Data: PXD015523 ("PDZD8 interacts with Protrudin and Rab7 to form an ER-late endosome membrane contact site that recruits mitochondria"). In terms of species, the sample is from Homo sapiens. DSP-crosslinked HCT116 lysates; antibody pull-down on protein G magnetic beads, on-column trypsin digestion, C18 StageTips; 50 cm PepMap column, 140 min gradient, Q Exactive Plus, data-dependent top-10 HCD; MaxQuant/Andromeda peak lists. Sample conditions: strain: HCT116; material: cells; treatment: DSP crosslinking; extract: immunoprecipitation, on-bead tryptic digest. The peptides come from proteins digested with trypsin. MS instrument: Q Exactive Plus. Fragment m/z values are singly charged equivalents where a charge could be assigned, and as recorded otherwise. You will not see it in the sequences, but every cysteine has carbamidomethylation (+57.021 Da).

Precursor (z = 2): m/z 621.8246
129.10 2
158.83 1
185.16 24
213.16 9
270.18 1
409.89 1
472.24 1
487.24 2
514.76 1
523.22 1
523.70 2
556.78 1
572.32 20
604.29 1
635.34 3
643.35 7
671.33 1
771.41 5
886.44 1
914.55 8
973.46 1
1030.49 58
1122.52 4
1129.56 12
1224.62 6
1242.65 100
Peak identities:
572.32: y5
643.35: y6 +A
771.41: y7 +Q
886.44: y8 +D
973.46: y9 +S
487.24: y9++
1030.49: y10 +G
1129.56: y11 +V
213.16: b2 +LV
270.18: b3 +G
472.24: b5 +SD
671.33: b7 +QA
129.10: y1-H2O
556.78: y11-NH3++
185.16: a2
1242.65: precursor
Likeliest peptide: LVGSDQAPGRDK 99%
Modifications: none; Elemental formula: C51H87N17O19; Calculated mass: 1241.6364 Da; Share of listed intensity explained: 90%; Bonds covered: 7 of 11; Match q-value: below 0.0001